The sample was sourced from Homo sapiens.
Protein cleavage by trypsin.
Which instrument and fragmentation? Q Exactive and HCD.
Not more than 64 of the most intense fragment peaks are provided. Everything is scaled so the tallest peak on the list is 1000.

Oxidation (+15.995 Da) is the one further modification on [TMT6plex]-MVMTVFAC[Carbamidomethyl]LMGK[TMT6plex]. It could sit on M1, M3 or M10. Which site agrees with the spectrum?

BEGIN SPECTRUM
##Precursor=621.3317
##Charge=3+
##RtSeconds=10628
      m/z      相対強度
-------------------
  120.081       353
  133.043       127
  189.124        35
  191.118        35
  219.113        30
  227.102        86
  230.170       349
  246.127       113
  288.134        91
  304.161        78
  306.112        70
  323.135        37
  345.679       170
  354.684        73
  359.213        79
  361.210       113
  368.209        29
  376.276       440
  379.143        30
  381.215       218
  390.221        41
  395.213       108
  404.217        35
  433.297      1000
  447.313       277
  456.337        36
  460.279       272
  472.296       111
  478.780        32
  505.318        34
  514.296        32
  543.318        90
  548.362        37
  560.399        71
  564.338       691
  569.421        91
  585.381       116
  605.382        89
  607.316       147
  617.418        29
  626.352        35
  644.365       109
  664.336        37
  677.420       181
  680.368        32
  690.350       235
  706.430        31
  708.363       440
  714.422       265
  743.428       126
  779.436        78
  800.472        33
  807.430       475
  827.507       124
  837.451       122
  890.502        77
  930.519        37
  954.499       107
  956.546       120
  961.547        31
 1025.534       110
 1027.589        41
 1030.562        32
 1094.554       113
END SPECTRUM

The site is M3: [TMT6plex]-MVM[Oxidation]TVFAC[Carbamidomethyl]LMGK[TMT6plex]. Localization to M3 is in line with b1 at 361.210 and b2 at 460.279; localization to M1 is not. A fit to y3 at 564.338, b4 at 708.363 and b5 at 807.430 is obtained with M3 and not with M10.

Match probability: 0.99
Annotation:
- 433.30: y2
- 564.34: y3
- 807.43: b5
- 708.36: b4
- 376.28: y1
- 120.08: imm F
- 230.17: intact tag
- 460.28: b2
- 690.35: b4-18
- 677.42: y4
- 607.32: b3
- 133.04: imm C(cam)
- 743.43: b5-64
- 837.45: y5
- 361.21: b1
- 1025.53: b7
- 644.37: b4-64
- 954.50: b6
- 543.32: b3-64
- 779.44: a5
- 890.50: b6-64
- 191.12: internal-FA-28
- 680.37: a4
- 379.14: internal-FAC[Carbamidomethyl]
- 219.11: internal-FA